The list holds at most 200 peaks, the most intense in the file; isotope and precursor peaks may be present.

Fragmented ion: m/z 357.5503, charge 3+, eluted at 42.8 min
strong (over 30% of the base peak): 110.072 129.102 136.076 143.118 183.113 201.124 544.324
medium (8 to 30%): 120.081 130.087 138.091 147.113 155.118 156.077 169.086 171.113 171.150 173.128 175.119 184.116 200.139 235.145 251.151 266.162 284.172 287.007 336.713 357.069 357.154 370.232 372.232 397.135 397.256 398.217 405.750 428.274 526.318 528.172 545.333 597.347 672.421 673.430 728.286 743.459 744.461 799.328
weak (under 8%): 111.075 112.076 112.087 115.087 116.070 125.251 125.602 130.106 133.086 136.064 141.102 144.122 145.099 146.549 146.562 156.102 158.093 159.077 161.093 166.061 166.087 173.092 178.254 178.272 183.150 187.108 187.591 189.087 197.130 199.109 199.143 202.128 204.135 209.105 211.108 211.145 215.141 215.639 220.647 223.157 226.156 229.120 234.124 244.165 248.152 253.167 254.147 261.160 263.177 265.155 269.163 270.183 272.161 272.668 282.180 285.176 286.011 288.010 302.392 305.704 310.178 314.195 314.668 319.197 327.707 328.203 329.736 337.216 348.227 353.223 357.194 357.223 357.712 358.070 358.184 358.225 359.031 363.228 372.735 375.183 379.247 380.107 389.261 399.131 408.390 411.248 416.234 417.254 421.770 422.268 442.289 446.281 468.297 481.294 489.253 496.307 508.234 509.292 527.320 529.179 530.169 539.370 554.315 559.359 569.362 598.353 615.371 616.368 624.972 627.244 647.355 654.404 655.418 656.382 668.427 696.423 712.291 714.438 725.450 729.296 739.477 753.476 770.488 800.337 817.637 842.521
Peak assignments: y1 147.113; y2 284.172; y3 397.256; y4 544.324; y4(2+) 272.668; y5 672.421; y5(2+) 336.713; y6 743.459; y6(2+) 372.232; y7 842.521; y7(2+) 421.770; b2 229.120; y1-H2O 129.102; y1-NH3 130.087; y2-H2O 266.162; y3-H2O 379.247; y4-H2O 526.318; y5-NH3(2+) 328.203; b2-H2O 211.108; b3-H2O 310.178; b6-H2O 656.382; a2 201.124; internal VVA 270.183; internal FLH 398.217; H immonium 110.072; F immonium 120.081; H immonium 13C 111.075; y1-H2O 13C 130.106; a2 13C 202.128; y2 13C 285.176; y5(2+) 13C 337.216; y6(2+) 13C 372.735; y7(2+) 13C 422.268; y4-H2O 13C 527.320; y5 13C 673.430; y6 13C 744.461
Candidates: {"EVVAKFLHK": "99%"}
Mods: none; Intensity explained: 38%; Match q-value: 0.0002

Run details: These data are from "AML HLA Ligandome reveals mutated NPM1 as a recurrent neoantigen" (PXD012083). The specimen is from Homo sapiens. Recorded for this sample: clinical group: acute myeloid leukemia; extract: HLA-bound peptides (immunoprecipitation). Undigested sample; no protease applied. Ion dissociation was performed by HCD.